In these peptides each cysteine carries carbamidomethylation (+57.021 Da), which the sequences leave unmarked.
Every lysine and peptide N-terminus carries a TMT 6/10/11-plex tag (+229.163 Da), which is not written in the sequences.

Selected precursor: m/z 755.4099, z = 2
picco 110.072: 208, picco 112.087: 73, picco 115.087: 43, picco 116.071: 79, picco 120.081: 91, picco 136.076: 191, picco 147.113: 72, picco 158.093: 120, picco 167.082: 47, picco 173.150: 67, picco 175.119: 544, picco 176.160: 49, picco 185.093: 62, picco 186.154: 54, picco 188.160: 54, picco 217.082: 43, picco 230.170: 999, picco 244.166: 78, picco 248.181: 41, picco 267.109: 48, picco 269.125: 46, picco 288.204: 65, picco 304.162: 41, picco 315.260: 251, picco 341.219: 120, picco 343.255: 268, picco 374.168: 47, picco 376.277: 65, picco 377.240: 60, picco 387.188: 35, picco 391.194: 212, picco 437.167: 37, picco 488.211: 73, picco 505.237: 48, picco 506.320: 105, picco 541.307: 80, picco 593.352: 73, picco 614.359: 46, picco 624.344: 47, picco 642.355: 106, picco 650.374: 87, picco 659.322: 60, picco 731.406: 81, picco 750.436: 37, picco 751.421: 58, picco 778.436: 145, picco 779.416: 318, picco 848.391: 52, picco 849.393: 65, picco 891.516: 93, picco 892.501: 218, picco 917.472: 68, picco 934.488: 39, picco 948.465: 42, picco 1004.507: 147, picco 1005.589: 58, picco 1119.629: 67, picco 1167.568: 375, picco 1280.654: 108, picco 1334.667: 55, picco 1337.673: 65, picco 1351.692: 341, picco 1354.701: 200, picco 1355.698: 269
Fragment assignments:
- 112.087: immonium R-17
- 136.076: immonium Y
- 158.093: y(1)-17
- 175.119: y(1)
- 217.082: int SE
- 230.170: intact tag
- 304.162: y(2)
- 315.260: a(1)
- 341.219: int LIN
- 343.255: b(1)
- 374.168: y(3)-17
- 387.188: int SGQ(deam)L
- 391.194: y(3)
- 437.167: int YSGQ(deam)
- 488.211: y(4)-17
- 505.237: y(4)
- 506.320: b(2)
- 593.352: b(3)
- 650.374: b(4)
- 731.406: y(6)
- 751.421: a(5)
- 779.416: b(5)
- 892.501: b(6)
- 917.472: y(8)
- 1004.507: y(9)
- 1005.589: b(7)
- 1119.629: b(8)
- 1167.568: y(10)
Candidate peptides:
1) IYSGQ(deam)LINSER (0.99)
Precursor error: +1.0 ppm
Matched intensity: 61%
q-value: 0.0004
Protein's organism: Drosophila melanogaster

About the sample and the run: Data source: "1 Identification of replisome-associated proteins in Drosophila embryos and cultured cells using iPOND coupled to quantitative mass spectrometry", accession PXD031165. Species of origin: Drosophila melanogaster. The digesting enzyme was trypsin. The method of fragmentation was HCD.